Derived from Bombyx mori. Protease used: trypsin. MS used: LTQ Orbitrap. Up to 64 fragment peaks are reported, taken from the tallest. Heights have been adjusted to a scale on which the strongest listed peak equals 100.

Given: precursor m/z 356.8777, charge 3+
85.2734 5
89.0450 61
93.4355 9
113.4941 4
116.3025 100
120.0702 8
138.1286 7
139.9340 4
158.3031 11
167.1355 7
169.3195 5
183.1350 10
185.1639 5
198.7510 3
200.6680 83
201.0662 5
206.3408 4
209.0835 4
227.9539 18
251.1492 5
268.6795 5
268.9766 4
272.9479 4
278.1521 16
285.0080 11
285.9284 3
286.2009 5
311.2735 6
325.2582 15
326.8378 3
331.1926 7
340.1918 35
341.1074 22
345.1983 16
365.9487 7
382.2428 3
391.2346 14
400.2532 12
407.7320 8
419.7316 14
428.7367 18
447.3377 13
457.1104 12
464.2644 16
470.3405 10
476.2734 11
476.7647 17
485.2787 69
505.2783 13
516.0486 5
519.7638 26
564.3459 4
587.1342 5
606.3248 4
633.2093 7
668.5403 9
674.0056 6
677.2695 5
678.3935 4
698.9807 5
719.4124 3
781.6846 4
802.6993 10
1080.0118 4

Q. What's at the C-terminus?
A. K = lysine.

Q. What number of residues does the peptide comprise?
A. The peptide is 9 residues long.

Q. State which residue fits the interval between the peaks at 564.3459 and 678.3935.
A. The step is 114.0476; asparagine (N) has residue mass 114.0429 and matches it.

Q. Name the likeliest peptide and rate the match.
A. VIHLTNLMK 99%

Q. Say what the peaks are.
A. 278.15 [y2+] | 391.23 [y3+] | 505.28 [y4+] | 606.32 [y5+] | 719.41 [y6+] | 428.74 [y7++] | 485.28 [y8++] | 564.35 [b5+] | 678.39 [b6+] | 419.73 [y7-H2O++] | 476.27 [y8-H2O++] | 476.76 [y8-NH3++] | 185.16 [a2+]

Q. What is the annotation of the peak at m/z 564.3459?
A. Assignment for m/z 564.3459: b5+, i.e. the first 5 residues (VIHLT), charge 1+.